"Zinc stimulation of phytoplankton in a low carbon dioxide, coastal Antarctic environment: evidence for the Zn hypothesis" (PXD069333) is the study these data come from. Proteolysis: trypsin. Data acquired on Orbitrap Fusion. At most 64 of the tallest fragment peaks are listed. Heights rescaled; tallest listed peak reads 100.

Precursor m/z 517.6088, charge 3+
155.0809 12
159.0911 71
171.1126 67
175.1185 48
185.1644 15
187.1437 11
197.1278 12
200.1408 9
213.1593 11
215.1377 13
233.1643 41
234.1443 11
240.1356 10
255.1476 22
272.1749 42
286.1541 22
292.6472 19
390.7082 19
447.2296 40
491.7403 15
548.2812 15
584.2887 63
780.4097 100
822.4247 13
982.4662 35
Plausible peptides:
1. AVVWISDPVHGNTR (secure, 99%)
Mods: none
Molecular formula: C69H107N21O20
Calculated monoisotopic mass: 1549.8001 Da
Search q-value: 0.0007
Measured neutral mass: 1549.805 Da
Ions assigned:
155.0809 12 unassigned
159.0911 71 imm(W)
171.1126 67 b2
175.1185 48 y1
185.1644 15 unassigned
187.1437 11 unassigned
197.1278 12 int(PV)
200.1408 9 unassigned
213.1593 11 unassigned
215.1377 13 unassigned
233.1643 41 unassigned
234.1443 11 unassigned
240.1356 10 unassigned
255.1476 22 unassigned
272.1749 42 unassigned
286.1541 22 int(VW)
292.6472 19 y5(2+)
390.7082 19 y7(2+)
447.2296 40 y4
491.7403 15 y9(2+)
548.2812 15 y10(2+)
584.2887 63 y5
780.4097 100 y7
822.4247 13 unassigned
982.4662 35 y9